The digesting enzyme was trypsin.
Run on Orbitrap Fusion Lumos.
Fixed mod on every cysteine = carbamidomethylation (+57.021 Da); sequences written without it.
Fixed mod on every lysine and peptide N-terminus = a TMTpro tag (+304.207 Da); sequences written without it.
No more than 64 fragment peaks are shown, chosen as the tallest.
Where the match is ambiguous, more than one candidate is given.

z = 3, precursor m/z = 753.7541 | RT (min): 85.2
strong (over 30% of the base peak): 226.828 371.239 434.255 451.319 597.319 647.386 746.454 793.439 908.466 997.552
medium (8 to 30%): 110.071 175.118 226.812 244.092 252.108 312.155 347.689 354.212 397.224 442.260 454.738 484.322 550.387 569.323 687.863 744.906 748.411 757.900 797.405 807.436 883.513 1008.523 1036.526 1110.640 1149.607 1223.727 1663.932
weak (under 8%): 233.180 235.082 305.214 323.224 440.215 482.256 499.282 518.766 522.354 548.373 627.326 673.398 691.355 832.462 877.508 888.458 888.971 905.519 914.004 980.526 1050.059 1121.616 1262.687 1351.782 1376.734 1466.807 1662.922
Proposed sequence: EYPVDQLINHVYLPVR (0.99)
Mods: only the fixed ones | Formula: C99[13C]7H164N24[15N]2O28 | Monoisotopic mass: 2258.2384 Da | Intensity explained: 69% | Cleavages seen: 13 of 15 | Precursor neutral mass: 2258.240 Da
Peak identities: 110.07 Imm-H | 175.12 y(1) | 244.09 internal-DQ | 252.11 internal-NH | 305.21 whole tag | 312.16 internal-PVD | 354.21 y(3)-NH3 | 371.24 y(3) | 434.26 b(1) | 440.22 internal-PVDQ | 442.26 y(7)++ | 484.32 y(4) | 499.28 y(8)++ | 569.32 a(2) | 597.32 b(2) | 647.39 y(5) | 746.45 y(6) | 793.44 b(4) | 883.51 y(7) | 888.46 b(12)++ | 908.47 b(5) | 980.53 y(8)-NH3 | 997.55 y(8) | 1008.52 a(6) | 1036.53 b(6) | 1110.64 y(9) | 1121.62 a(7) | 1149.61 b(7) | 1223.73 y(10) | 1262.69 b(8) | 1351.78 y(11) | 1376.73 b(9) | 1466.81 y(12) | 1662.92 y(14) | 1663.93 y(14) isotope